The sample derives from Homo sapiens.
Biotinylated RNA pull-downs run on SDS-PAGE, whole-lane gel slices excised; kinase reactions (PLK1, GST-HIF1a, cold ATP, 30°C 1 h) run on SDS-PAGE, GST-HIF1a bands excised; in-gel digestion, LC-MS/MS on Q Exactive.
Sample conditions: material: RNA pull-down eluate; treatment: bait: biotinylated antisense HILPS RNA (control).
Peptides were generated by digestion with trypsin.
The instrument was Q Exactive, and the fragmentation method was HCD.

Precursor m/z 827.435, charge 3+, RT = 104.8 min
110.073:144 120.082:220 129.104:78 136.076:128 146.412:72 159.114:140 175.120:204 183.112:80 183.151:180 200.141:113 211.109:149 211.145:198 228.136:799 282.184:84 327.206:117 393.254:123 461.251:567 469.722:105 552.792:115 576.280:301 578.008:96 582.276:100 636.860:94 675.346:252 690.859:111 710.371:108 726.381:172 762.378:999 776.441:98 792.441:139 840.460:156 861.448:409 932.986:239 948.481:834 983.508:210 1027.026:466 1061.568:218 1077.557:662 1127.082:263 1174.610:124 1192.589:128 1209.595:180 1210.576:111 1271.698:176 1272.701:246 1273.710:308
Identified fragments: none made
First choice: none found
Precursor neutral mass: 2479.283 Da